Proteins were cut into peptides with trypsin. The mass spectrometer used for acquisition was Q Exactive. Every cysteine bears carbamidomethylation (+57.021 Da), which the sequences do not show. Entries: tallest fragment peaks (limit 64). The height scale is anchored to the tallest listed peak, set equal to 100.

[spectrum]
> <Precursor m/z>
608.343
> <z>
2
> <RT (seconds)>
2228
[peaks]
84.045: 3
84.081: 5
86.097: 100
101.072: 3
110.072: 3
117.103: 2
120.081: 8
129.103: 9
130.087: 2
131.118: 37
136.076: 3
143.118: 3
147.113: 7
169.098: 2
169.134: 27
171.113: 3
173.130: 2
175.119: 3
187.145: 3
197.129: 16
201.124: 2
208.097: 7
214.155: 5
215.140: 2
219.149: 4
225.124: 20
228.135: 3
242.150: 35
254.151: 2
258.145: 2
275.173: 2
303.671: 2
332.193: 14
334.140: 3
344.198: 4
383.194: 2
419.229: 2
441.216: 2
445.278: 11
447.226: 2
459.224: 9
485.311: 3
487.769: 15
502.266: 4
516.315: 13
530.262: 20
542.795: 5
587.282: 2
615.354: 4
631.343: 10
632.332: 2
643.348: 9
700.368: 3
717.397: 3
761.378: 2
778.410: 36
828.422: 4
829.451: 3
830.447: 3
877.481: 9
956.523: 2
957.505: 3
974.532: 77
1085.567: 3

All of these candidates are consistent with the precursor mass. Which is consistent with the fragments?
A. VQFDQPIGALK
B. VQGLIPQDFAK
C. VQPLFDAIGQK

Which one? C, VQPLFDAIGQK. Tally of matched b and y ions: 3 for A, 2 for B and 9 for C.

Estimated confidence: secure, 99%
Peak identities: 147.11 = y(1) | 275.17 = y(2) | 332.19 = y(3) | 445.28 = y(4) | 516.32 = y(5) | 631.34 = y(6) | 778.41 = y(7) | 228.14 = b(2) | 700.37 = b(6) | 129.10 = y(1)-H2O | 130.09 = y(1)-NH3 | 258.15 = y(2)-NH3 | 761.38 = y(7)-NH3 | 242.15 = internal-AIG | 334.14 = internal-FDA | 447.23 = internal-LFDA | 84.05 = immonium Q-NH3 | 84.08 = immonium K-NH3 | 86.10 = immonium L/I | 101.07 = immonium Q | 120.08 = immonium F